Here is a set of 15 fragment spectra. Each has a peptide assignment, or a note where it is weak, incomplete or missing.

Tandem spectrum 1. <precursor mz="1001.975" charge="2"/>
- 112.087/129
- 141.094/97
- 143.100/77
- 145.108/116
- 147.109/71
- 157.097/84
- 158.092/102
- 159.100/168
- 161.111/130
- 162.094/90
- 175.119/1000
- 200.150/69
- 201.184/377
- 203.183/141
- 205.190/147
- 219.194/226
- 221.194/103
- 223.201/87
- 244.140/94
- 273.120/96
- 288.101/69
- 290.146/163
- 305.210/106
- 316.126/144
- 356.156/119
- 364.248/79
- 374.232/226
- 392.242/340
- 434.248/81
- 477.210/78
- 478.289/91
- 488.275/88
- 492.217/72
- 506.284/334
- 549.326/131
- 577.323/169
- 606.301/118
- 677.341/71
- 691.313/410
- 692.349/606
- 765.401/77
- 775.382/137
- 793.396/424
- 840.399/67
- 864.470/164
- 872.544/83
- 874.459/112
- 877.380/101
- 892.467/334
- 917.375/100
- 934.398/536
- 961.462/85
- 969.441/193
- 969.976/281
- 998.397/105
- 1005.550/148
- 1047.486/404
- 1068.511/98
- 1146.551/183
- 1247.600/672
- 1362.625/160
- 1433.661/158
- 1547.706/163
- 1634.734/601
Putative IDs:
1. [+304.2054]-SNAN[+0.9840]TVIGGEGGGFM[+15.9949]DR - almost certain
Modified residues: an iTRAQ 8-plex tag on the N-terminus, deamidation on N4 and oxidation on M15; Molecular formula: C75[13C]7H131N24[15N]O31S; Residues the ladder does not order: G8-M15
Ions assigned: 112.087 imm. R-NH3, 158.092 y1-NH3, 175.119 y1, 273.120 y2-NH3, 290.146 y2, 305.210 whole tag, 364.248 a1, 392.242 b1, 478.289 a2, 488.275 b2-H2O, 506.284 b2, 549.326 a3, 577.323 b3, 691.313 y7-CH4SO, 692.349 b4, 765.401 a5, 775.382 b5-H2O, 793.396 b5, 864.470 a6, 874.459 b6-H2O, 877.380 y9-CH4SO, 892.467 b6, 934.398 y10-CH4SO, 969.976 precursor-CH4SO++, 998.397 y10, 1005.550 b7, 1047.486 y11-CH4SO, 1146.551 y12-CH4SO, 1247.600 y13-CH4SO, 1362.625 y14-CH4SO, 1433.661 y15-CH4SO, 1547.706 y16-CH4SO

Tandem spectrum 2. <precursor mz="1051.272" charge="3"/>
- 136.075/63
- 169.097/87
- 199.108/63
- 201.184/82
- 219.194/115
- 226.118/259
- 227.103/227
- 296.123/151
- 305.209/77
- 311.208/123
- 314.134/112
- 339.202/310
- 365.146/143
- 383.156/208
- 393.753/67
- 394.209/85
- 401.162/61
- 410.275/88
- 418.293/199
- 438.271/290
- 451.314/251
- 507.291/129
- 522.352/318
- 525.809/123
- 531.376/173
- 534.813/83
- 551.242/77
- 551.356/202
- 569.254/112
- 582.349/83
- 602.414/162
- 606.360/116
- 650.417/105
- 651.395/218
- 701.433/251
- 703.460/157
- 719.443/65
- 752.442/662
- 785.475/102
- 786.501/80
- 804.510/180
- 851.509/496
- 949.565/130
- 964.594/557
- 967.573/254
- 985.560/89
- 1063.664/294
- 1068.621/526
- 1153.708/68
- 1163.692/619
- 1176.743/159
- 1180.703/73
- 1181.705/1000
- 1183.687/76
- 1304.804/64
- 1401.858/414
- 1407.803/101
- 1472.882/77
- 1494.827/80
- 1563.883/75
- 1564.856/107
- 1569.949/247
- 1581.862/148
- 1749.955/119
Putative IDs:
1. [+304.2054]-LLATTYTLPESSPAPGALVLVTEAK[+304.2054] isolated at M+1 - almost certain
Modified residues: an iTRAQ 8-plex tag on the N-terminus and an iTRAQ 8-plex tag on K25; Molecular formula: C130[13C]14H240N32[15N]2O43; Residues the ladder does not order: P9-E10, G16-A17
Ions assigned: 136.075 imm. Y, 169.097 internal PA, 199.108 internal PE-CO, 226.118 internal APG, 227.103 internal PE, 296.123 internal PES-H2O, 305.209 whole tag, 314.134 internal PES, 339.202 internal PGAL, 394.209 internal PAPGA, 401.162 internal PESS, 418.293 b1, 438.271 internal PGALV, 451.314 y1, 507.291 internal PAPGAL, 522.352 y2, 531.376 b2, 551.356 internal PGALVL, 569.254 internal PESSPA, 602.414 b3, 651.395 y3, 701.433 y11++, 703.460 b4, 752.442 y4, 785.475 y13++, 786.501 b5-H2O, 804.510 b5, 851.509 y5, 949.565 b6-H2O, 964.594 y6, 967.573 b6, 985.560 y17++, 1063.664 y7, 1068.621 b7, 1153.708 a8, 1163.692 b8-H2O, 1176.743 y8, 1181.705 b8, 1304.804 y10, 1401.858 y11, 1407.803 b10, 1472.882 y12, 1494.827 b11, 1569.949 y13, 1581.862 b12, 1749.955 b14

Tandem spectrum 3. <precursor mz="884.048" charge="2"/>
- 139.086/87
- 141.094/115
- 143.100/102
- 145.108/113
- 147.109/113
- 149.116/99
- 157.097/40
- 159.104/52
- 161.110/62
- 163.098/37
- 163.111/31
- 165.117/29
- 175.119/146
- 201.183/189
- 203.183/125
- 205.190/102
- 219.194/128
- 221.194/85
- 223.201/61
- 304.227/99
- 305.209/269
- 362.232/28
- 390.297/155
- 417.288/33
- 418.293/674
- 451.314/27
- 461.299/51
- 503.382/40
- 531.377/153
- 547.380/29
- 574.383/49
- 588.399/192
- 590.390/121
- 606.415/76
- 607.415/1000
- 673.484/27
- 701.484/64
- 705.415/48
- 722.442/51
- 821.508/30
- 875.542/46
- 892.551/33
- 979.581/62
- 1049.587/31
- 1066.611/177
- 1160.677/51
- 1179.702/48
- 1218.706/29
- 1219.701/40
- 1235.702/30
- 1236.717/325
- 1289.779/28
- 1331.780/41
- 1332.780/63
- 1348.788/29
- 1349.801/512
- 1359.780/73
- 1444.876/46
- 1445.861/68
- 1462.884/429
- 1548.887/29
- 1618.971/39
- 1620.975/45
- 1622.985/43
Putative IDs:
1. [+304.2054]-ILGISSAVDK[+304.2054]R - almost certain
Modified residues: an iTRAQ 8-plex tag on the N-terminus and an iTRAQ 8-plex tag on K10; Molecular formula: C64[13C]14H139N21[15N]2O22; Residues the ladder does not order: none
Ions assigned: 175.119 y1, 305.209 whole tag, 390.297 a1, 418.293 b1, 503.382 a2, 531.377 b2, 588.399 b3, 590.390 y2-NH3, 607.415 y2, 673.484 a4, 701.484 b4, 705.415 y3-NH3, 722.442 y3, 821.508 y4, 875.542 b6, 892.551 y5, 979.581 y6, 1049.587 y7-NH3, 1066.611 y7, 1160.677 b9, 1179.702 y8, 1218.706 y9-H2O, 1219.701 y9-NH3, 1236.717 y9, 1331.780 y10-H2O, 1332.780 y10-NH3, 1349.801 y10

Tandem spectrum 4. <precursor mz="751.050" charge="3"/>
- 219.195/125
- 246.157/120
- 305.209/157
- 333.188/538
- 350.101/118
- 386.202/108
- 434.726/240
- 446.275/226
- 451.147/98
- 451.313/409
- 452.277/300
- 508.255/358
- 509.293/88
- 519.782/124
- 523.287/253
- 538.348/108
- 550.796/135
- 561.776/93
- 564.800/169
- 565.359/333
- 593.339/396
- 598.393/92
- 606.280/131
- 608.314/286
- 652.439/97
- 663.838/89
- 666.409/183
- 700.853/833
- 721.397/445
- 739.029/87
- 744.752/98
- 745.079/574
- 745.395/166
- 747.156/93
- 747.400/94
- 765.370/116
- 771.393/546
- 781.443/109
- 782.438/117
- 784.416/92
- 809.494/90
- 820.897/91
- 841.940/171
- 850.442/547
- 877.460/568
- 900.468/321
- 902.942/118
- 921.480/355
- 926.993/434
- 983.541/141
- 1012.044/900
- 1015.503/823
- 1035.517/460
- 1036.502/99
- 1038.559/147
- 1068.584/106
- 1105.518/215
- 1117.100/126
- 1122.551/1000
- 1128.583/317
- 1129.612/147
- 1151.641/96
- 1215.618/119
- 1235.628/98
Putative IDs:
1. [+304.2054]-FLTSM[+15.9949]DISNAEQFLSAR isolated at M+1 - almost certain
Modified residues: an iTRAQ 8-plex tag on the N-terminus and oxidation on M5; Molecular formula: C91[13C]7H156N25[15N]O32S; Residues the ladder does not order: S4-M5, A16-R17
Ions assigned: 246.157 y2, 305.209 whole tag, 333.188 y3, 350.101 internal SM[+15.9949]D, 386.202 internal ISNA, 446.275 y4, 451.147 internal TSM[+15.9949]D, 452.277 b1, 561.776 y10++, 565.359 b2, 593.339 y5, 666.409 b3, 721.397 y6, 850.442 y7, 900.468 b5, 921.480 y8, 1015.503 b6, 1035.517 y9, 1105.518 y10-NH3, 1122.551 y10, 1128.583 b7, 1215.618 b8, 1235.628 y11

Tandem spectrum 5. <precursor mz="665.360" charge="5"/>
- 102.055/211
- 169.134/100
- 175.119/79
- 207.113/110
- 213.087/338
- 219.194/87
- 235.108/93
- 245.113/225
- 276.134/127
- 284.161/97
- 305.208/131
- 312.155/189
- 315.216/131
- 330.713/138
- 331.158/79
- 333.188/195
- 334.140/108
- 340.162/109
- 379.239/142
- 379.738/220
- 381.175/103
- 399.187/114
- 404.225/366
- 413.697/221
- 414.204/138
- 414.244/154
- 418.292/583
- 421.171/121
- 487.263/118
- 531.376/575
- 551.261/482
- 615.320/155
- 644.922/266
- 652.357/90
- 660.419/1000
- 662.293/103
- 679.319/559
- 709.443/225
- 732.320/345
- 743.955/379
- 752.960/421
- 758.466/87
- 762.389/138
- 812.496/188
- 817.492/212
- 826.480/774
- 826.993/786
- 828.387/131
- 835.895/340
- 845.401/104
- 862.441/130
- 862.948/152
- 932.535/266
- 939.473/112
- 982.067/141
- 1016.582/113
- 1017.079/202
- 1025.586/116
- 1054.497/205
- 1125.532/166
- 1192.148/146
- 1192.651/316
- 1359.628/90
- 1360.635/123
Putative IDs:
1. [+304.2054]-LLEPVK[+304.2054]ESFPDVSFADIFQM[+15.9949]ASAR isolated at M+1 - almost certain
Modified residues: an iTRAQ 8-plex tag on the N-terminus, an iTRAQ 8-plex tag on K6 and oxidation on M20; Molecular formula: C137[13C]14H237N35[15N]2O44S; Residues the ladder does not order: P4-K6, P10-D11, S22-A23
Ions assigned: 102.055 imm. E, 175.119 y1, 207.113 internal SF-CO, 213.087 internal PD, 235.108 internal SF, 276.134 y5++, 312.155 internal PDV, 331.158 y6-H2O++, 333.188 y3, 334.140 internal FAD, 340.162 y6++, 399.187 internal PDVS, 404.225 y4, 413.697 y7++, 418.292 b1, 421.171 internal SFAD, 487.263 y5-CH4SO, 531.376 b2, 551.261 y5, 615.320 y6-CH4SO, 644.922 b6++, 652.357 precursor-CH4SO^5, 660.419 b3, 662.293 y6-NH3, 679.319 y6, 709.443 b7++, 743.955 b8-H2O++, 752.960 b8++, 758.466 internal EPVK[+304.2054], 762.389 y7-CH4SO, 817.492 b9-H2O++, 835.895 y15++, 932.535 b11++, 939.473 y8, 982.067 b12++, 1016.582 b13-H2O++, 1017.079 b13-NH3++, 1025.586 b13++, 1054.497 y9, 1125.532 y10, 1192.148 b16++, 1192.651 b16++ isotope, 1359.628 y12, 1360.635 y12 isotope

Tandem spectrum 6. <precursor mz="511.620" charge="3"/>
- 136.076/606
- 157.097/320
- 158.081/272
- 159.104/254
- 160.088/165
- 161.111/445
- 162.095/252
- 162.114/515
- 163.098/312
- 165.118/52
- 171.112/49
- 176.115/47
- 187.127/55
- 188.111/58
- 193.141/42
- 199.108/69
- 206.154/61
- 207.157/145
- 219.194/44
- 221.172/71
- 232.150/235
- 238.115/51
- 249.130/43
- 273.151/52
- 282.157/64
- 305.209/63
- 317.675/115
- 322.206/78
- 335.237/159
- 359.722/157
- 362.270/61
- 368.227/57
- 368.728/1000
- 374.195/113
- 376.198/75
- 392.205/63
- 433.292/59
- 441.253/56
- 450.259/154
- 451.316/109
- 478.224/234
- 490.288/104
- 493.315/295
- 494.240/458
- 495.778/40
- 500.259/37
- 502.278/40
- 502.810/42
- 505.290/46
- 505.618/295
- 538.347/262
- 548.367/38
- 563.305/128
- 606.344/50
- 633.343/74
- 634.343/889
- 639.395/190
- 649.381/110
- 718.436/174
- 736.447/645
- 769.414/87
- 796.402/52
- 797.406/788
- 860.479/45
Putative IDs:
1. [+304.2054]-NSGAYPTSK[+304.2054] - almost certain
Modified residues: an iTRAQ 8-plex tag on the N-terminus and an iTRAQ 8-plex tag on K9; Molecular formula: C53[13C]14H109N17[15N]2O21; Residues the ladder does not order: N1-G3
Ions assigned: 136.076 imm. Y, 171.112 internal PT-CO, 199.108 internal PT, 305.209 whole tag, 359.722 y4-H2O++, 368.728 y4++, 441.253 y5-H2O++, 450.259 y5++, 451.316 y1, 505.618 precursor-H2O+++, 538.347 y2, 563.305 b3, 606.344 a4, 634.343 b4, 639.395 y3, 718.436 y4-H2O, 736.447 y4, 769.414 a5, 797.406 b5

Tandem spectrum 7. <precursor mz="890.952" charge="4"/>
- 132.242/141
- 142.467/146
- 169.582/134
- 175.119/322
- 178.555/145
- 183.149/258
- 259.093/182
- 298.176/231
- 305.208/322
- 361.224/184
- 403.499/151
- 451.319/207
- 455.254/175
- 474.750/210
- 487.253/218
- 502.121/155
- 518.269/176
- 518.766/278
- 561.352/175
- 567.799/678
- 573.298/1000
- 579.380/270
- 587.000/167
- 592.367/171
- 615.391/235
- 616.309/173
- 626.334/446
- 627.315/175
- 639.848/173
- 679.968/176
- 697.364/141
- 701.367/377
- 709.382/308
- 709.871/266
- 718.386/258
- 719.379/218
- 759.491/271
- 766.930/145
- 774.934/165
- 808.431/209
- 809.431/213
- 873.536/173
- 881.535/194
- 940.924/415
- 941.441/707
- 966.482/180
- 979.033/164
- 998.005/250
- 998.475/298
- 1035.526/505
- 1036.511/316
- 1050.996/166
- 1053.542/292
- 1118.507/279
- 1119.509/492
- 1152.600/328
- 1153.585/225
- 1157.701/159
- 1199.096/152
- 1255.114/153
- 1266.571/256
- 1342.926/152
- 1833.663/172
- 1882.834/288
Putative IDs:
1. [+304.2054]-SSLSETGSVVTTLLPIFEEFSSN[+0.9840]EQPDSVR - more likely than not
2. [+304.2054]-SSLSETGSVVTTLLPIFEEFSSNEQ[+0.9840]PDSVR - less likely
Ions assigned, taking the likeliest candidate: 175.119 y1, 361.224 y3, 573.298 y5, 592.367 b3, 701.367 y6, 808.431 b5, 809.431 b5 isotope, 941.441 y16++, 1035.526 b8-H2O, 1053.542 b8, 1119.509 y10, 1152.600 b9, 1266.571 y11

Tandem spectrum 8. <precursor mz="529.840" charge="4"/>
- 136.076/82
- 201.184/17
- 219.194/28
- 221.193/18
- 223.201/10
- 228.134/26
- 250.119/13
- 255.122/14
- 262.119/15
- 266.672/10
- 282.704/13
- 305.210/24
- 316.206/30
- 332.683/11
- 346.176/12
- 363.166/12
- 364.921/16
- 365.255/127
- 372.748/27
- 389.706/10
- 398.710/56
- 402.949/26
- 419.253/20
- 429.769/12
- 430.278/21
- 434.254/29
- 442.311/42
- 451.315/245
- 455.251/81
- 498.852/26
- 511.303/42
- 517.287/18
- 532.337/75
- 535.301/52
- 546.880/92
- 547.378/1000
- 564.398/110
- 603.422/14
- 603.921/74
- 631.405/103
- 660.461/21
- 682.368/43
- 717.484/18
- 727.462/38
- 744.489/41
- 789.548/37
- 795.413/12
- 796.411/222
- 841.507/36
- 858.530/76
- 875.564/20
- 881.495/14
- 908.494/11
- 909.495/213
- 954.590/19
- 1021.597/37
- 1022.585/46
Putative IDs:
1. [+304.2054]-ETFNLLPLK[+304.2054]K[+304.2054] isolated at M+1 - almost certain
Modified residues: an iTRAQ 8-plex tag on the N-terminus, an iTRAQ 8-plex tag on K9 and an iTRAQ 8-plex tag on K10; Molecular formula: C78[13C]21H167N22[15N]3O24; Residues the ladder does not order: none
Ions assigned: 228.134 internal NL, 262.119 internal FN, 305.210 whole tag, 363.166 internal TFN, 365.255 y4+++, 402.949 y5+++, 434.254 b1, 442.311 y2++, 451.315 y1, 498.852 y3++, 517.287 b2-H2O, 535.301 b2, 547.378 y4++, 603.921 y5++, 660.461 y6++, 682.368 b3, 717.484 y7++, 796.411 b4, 881.495 a5, 909.495 b5, 1022.585 b6

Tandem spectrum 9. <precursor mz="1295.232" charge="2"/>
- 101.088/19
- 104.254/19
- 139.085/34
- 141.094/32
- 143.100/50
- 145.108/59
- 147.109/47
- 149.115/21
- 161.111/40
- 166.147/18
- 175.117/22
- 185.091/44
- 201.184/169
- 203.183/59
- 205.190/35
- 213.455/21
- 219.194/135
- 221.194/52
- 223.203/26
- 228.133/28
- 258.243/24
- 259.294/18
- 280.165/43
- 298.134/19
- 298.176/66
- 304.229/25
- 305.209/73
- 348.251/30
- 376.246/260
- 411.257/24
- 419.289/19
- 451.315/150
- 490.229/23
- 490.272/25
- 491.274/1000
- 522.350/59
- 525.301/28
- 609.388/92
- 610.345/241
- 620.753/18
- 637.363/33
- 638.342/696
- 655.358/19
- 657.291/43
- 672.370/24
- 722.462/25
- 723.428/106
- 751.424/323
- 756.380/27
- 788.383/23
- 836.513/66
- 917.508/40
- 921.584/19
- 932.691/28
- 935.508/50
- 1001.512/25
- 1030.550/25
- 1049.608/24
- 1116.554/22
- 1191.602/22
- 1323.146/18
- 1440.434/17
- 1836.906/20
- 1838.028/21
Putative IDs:
1. [+304.2054]-ADFIPSILNFDVDNLSAK[+304.2054] isolated at M+2 - highly likely
Modified residues: an iTRAQ 8-plex tag on the N-terminus and an iTRAQ 8-plex tag on K18; Molecular formula: C104[13C]14H187N27[15N]2O35; Residues the ladder does not order: P5-S6, I7-D13
Ions assigned: 185.091 internal PS, 228.133 internal LN, 280.165 internal IPS-H2O, 298.176 internal IPS, 305.209 whole tag, 348.251 a1, 376.246 b1, 411.257 internal IPSI, 451.315 y1, 490.229 internal LNFD, 491.274 b2, 522.350 y2, 525.301 internal PSILN, 609.388 y3, 610.345 a3, 638.342 b3, 672.370 internal PSILNF, 722.462 y4, 723.428 a4, 751.424 b4, 836.513 y5, 917.508 b6-H2O, 935.508 b6

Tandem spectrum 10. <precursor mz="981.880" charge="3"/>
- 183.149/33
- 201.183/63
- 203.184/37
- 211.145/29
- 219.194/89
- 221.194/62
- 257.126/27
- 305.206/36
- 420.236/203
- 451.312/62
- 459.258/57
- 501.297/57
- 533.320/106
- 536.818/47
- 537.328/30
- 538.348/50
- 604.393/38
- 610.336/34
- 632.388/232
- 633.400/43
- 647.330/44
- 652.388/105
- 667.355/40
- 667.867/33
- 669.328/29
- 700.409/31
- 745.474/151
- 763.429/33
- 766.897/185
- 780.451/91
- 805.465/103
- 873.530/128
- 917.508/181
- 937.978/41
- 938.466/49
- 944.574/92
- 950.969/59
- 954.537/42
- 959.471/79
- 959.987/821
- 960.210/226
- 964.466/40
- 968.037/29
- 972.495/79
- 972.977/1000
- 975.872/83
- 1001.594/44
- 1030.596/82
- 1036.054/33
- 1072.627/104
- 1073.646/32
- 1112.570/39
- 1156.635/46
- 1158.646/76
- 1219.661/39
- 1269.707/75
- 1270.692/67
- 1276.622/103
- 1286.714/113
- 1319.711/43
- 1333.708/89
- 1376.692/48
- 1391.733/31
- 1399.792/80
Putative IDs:
1. [+304.2054]-DLVLQAGAM[+15.9949]NPLLQQLHQNSK[+304.2054] isolated at M+1 - almost certain
Modified residues: an iTRAQ 8-plex tag on the N-terminus, oxidation on M9 and an iTRAQ 8-plex tag on K21; Molecular formula: C114[13C]14H216N36[15N]2O38S; Residues the ladder does not order: P11-L12
Ions assigned: 257.126 internal QAG, 420.236 b1, 451.312 y1, 459.258 y5++, 533.320 b2, 538.348 y2, 604.393 a3, 632.388 b3, 652.388 y3, 700.409 y9++, 745.474 b4, 763.429 y4-NH3, 780.451 y4, 805.465 y11++, 873.530 b5, 917.508 y5, 944.574 b6, 960.210 precursor-CH4SO+++, 975.872 precursor-NH3+++, 1001.594 b7, 1030.596 y6, 1072.627 b8, 1158.646 y7, 1219.661 b9, 1269.707 y8-NH3, 1286.714 y8, 1333.708 b10, 1399.792 y9

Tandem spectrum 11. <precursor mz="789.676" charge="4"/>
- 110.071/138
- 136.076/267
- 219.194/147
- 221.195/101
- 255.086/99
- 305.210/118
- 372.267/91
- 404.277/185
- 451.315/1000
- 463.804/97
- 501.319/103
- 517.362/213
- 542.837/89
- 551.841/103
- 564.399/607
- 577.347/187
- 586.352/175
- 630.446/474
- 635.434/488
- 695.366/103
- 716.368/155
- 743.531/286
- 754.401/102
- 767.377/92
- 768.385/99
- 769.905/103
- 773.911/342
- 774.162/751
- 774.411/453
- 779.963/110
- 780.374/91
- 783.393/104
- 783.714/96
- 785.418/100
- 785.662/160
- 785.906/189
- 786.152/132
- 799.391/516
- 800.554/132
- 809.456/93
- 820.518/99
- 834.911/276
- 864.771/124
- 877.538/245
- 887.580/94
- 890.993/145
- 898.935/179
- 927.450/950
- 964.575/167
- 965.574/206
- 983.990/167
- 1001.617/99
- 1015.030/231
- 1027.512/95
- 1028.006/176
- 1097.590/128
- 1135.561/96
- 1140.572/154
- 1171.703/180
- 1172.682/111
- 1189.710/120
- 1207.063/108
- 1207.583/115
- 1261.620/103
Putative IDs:
1. [+304.2054]-VLLLGSGGTSIGQAGEFDYSGGQAIK[+304.2054] and a sodium ion in place of a proton (+21.982 Da), position not fixed by the fragments - highly likely
Ions assigned: 136.076 imm. Y, 305.210 whole tag, 404.277 b1, 451.315 y1, 517.362 b2, 564.399 y2, 630.446 b3, 635.434 y3, 695.366 y10++, 743.531 b4, 785.418 precursor-NH3++++, 785.662 precursor-NH3++++ isotope, 785.906 precursor-NH3++++ 2nd isotope, 786.152 precursor-NH3++++ 3rd isotope, 799.391 y12++, 800.554 b5, 820.518 y5, 834.911 y13++, 877.538 y6, 887.580 b6, 898.935 y14++, 927.450 y15++, 964.575 y7, 983.990 y16++, 1001.617 b8, 1027.512 y17++, 1028.006 y17++ isotope, 1171.703 b10-H2O, 1189.710 b10, 1207.063 y22++

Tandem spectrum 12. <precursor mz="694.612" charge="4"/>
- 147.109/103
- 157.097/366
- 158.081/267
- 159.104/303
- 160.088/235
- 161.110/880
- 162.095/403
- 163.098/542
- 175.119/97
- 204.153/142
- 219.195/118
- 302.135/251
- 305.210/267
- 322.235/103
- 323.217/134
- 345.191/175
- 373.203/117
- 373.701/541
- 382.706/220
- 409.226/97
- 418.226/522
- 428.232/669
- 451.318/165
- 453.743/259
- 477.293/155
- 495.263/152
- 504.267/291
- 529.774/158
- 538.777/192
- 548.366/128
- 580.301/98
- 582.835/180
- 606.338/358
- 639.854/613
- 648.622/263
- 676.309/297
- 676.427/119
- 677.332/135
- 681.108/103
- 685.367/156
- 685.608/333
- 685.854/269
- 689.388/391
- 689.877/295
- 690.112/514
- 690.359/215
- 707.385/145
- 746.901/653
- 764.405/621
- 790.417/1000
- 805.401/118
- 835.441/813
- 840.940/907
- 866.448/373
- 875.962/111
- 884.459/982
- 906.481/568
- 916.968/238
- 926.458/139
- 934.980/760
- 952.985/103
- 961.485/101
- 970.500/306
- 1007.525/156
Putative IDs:
1. [+304.2054]-TAETGAATSTSDVNGSVGQK[+304.2054]ER isolated at M+1 - almost certain
Modified residues: an iTRAQ 8-plex tag on the N-terminus and an iTRAQ 8-plex tag on K20; Molecular formula: C99[13C]14H192N34[15N]2O44; Residues the ladder does not order: T1-A2, G15-E21
Ions assigned: 157.097 internal VG, 175.119 y1, 302.135 internal AET, 305.210 whole tag, 477.293 b2, 582.835 y8++, 606.338 b3, 639.854 y9++, 689.388 y10++, 690.112 precursor-NH3++++, 690.359 precursor-NH3++++ isotope, 707.385 b4, 746.901 y11++, 764.405 b5, 790.417 y12++, 835.441 b6, 840.940 y13++, 884.459 y14++, 906.481 b7, 926.458 y15-NH3++, 934.980 y15++, 961.485 y16-H2O++, 970.500 y16++, 1007.525 b8

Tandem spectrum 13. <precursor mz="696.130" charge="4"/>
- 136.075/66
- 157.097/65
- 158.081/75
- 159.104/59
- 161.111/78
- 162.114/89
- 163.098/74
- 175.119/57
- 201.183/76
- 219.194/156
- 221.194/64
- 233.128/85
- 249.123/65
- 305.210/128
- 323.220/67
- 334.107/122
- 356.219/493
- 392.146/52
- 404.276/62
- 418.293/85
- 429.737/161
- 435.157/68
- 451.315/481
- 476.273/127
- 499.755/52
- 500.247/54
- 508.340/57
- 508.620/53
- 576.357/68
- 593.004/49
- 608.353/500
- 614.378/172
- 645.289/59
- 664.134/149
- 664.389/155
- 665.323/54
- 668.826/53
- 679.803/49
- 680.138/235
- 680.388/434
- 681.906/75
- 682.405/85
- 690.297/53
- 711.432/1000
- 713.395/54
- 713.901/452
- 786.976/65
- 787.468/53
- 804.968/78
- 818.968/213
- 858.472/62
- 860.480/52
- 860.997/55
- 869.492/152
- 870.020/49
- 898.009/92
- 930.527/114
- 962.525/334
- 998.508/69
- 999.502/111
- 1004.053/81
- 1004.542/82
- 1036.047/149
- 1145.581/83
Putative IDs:
1. [+304.2054]-LM[+31.9898]AMK[+304.2054]PNPLTGEM[+15.9949]PYK[+304.2054] - about even
2. [+304.2054]-LMAM[+31.9898]K[+304.2054]PNPLTGEM[+15.9949]PYK[+304.2054] - about even
Ions assigned, taking the likeliest candidate: 136.075 imm. Y, 305.210 whole tag, 334.107 internal GEM[+15.9949], 356.219 y3++, 418.293 b1, 429.737 y4++, 451.315 y1, 608.353 b5++, 614.378 y2, 645.289 internal PLTGEM[+15.9949], 711.432 y3, 713.901 b7++, 818.968 b9++, 858.472 y4, 860.480 b10-H2O++, 869.492 b10++, 898.009 b11++, 962.525 b12++, 1036.047 b13++, 1145.581 y7

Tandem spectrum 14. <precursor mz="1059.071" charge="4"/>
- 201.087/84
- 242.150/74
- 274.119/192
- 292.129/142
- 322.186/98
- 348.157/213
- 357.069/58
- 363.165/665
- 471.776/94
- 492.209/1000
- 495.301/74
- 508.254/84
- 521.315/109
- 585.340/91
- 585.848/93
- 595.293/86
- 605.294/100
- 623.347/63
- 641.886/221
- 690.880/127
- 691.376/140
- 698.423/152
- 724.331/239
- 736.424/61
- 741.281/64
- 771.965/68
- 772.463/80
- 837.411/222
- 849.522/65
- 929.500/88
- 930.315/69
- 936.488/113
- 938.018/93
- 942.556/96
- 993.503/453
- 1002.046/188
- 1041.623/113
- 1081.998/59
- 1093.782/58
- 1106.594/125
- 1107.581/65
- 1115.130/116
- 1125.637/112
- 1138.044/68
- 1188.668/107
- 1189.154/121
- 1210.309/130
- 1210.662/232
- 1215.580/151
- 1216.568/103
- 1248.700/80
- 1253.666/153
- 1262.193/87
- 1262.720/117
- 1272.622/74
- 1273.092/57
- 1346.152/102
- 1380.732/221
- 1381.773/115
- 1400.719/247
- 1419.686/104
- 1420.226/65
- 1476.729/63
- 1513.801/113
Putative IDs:
1. [+304.2054]-EIPAGGLVQLLFFIGVLESSVM[+15.9949]RDLTGEAEFVGDFR isolated at M+1 - about even
Ions assigned: 322.186 y2, 942.556 b7, 1041.623 b8, 1215.580 y22++

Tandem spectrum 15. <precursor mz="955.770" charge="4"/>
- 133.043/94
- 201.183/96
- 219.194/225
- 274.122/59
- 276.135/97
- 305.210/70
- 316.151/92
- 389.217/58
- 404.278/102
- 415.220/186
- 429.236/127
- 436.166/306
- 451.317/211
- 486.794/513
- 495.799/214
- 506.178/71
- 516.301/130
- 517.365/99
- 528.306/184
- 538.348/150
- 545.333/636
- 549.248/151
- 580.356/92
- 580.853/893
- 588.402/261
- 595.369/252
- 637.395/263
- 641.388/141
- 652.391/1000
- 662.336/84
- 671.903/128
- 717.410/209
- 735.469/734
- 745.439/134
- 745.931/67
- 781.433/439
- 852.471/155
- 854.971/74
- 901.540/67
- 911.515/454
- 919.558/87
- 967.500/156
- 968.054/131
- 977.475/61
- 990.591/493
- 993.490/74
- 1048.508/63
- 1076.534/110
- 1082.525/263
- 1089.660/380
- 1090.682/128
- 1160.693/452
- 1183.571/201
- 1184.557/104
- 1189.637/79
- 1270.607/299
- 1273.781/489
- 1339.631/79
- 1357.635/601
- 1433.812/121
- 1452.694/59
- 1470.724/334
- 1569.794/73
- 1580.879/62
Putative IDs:
1. [+304.2054]-VLAFPSAVALC[+57.0215]FQIISDLVISSTDDAEGGSK[+304.2054] isolated at M+1 - almost certain
Modified residues: an iTRAQ 8-plex tag on the N-terminus, carbamidomethylation on C11 and an iTRAQ 8-plex tag on K31; Molecular formula: C156[13C]14H276N40[15N]2O54S; Residues the ladder does not order: P5-S6, Q13-L18
Ions assigned: 133.043 imm. C(cam), 274.122 internal LC[+57.0215], 276.135 internal FQ, 305.210 whole tag, 316.151 internal ISD, 389.217 internal FQI, 404.278 b1, 415.220 internal SDLV, 429.236 internal IISD, 436.166 internal C[+57.0215]FQ, 451.317 y1, 517.365 b2, 538.348 y2, 549.248 internal LC[+57.0215]FQ, 588.402 b3, 595.369 y3, 652.391 y4, 735.469 b4, 781.433 y5, 852.471 y6, 901.540 b6-H2O, 919.558 b6, 967.500 y7, 990.591 b7, 1082.525 y8, 1089.660 b8, 1160.693 b9, 1183.571 y9, 1270.607 y10, 1273.781 b10, 1339.631 y11-H2O, 1357.635 y11, 1433.812 b11, 1470.724 y12, 1569.794 y13, 1580.879 b12

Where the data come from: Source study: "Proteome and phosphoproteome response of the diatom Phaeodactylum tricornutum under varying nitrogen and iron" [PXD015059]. In terms of species, the sample is from Phaeodactylum tricornutum. Proteolysis: trypsin. The data come from LTQ Orbitrap Velos.